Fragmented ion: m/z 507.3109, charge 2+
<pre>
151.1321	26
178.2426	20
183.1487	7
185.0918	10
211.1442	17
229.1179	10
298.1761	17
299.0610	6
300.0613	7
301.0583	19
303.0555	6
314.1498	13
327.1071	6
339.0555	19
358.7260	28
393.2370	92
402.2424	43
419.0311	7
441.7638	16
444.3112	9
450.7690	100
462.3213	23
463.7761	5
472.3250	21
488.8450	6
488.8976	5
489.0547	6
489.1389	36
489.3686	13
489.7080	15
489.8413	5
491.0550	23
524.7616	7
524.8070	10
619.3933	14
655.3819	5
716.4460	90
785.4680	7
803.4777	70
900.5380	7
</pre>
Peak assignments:
472.3250: y4
619.3933: y5
716.4460: y6
358.7260: y6++
803.4777: y7
402.2424: y7++
900.5380: y8
450.7690: y8++
211.1442: b2
298.1761: b3
655.3819: b6
441.7638: b8++
785.4680: y7-H2O
393.2370: y7-H2O++
183.1487: a2
185.0918: internal PS
Best hit: LPSPFLRAL
Estimated confidence: confident, 99%
Molecular formula: C49H80N12O11
Calculated monoisotopic mass: 1012.6070 Da
Error: +0.3 ppm
Matched intensity: 64%
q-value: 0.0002
Source protein: Proteasome assembly chaperone 1 (PSMG1, O95456)
Order not fixed by the main ion series: R7-A8

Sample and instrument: The sample originates from Homo sapiens. Recorded for this sample: material: CD34-enriched hematopoietic progenitor cells from mobilized blood; clinical group: benign (no hematological malignancy); extract: HLA class I peptides (W6/32 immunoaffinity); method: nano-LC-MS/MS, Orbitrap Fusion Lumos, CID, positive. A protease was not used on the sample before the peptides were measured. Peptides were fragmented with CID.